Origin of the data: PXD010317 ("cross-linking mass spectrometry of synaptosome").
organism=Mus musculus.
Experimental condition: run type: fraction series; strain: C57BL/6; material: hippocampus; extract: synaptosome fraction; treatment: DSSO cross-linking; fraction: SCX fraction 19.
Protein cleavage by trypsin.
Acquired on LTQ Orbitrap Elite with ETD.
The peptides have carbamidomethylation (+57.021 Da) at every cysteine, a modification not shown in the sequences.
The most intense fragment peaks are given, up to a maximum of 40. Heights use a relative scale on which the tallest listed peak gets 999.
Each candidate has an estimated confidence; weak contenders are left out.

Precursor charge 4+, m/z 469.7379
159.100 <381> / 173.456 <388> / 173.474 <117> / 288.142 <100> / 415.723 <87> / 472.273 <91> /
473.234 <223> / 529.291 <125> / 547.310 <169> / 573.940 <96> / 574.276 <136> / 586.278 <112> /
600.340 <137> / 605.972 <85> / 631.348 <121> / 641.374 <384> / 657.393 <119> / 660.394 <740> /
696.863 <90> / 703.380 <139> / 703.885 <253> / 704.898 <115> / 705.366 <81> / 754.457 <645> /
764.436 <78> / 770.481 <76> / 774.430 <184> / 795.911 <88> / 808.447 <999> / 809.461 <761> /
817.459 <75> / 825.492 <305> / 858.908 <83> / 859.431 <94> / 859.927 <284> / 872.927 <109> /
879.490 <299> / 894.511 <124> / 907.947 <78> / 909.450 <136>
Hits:
1. WGVISASVDDRTREER (confidence 90%)
Theoretical neutral mass: 1874.9235 Da; Organism: Mus musculus; Precursor neutral mass: 1874.922 Da
Fragment annotation: z1+ = 159.100, z2+ = 288.142, z6++ = 415.723, z7++ = 473.234, c8+ = 817.459, c15++ = 859.927